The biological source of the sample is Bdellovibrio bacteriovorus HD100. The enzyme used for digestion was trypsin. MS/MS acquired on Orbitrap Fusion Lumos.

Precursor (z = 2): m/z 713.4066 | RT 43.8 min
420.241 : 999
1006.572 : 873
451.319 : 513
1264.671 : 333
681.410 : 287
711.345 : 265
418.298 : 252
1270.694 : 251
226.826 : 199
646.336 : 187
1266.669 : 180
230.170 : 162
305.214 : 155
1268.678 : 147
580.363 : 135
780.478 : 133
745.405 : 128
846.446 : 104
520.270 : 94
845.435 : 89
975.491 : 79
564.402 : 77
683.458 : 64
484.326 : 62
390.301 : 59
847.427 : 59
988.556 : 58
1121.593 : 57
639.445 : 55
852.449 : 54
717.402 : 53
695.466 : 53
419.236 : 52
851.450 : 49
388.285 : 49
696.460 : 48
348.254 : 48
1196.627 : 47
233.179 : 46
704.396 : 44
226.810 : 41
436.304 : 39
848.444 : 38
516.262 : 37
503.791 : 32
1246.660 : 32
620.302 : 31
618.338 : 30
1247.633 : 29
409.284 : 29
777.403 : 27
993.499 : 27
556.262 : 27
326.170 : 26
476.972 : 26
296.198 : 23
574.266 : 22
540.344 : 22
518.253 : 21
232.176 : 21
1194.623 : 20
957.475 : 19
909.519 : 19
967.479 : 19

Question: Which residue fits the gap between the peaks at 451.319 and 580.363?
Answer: The observed gap, 129.044, agrees with the residue mass of glutamate (E), 129.043.

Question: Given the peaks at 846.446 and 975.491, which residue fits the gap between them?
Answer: Measured gap 129.045 versus residue mass 129.043: a match to glutamate (E).

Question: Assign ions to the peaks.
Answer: whole tag = 305.21 | internal PEV = 326.17 | b1 = 420.24 | y1 = 451.32 | y6 2+ = 503.79 | internal PEVTE = 556.26 | y2 = 580.36 | a3 = 618.34 | b3 = 646.34 | y3 = 681.41 | parent-H2O 2+ = 704.40 | b4 = 745.41 | y4 = 780.48 | b5 = 846.45 | y5 = 909.52 | b6-H2O = 957.48 | b6 = 975.49 | y6-H2O = 988.56 | y6 = 1006.57

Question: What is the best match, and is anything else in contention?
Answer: (+304.21)-DPEVTEK(+304.21) (very high)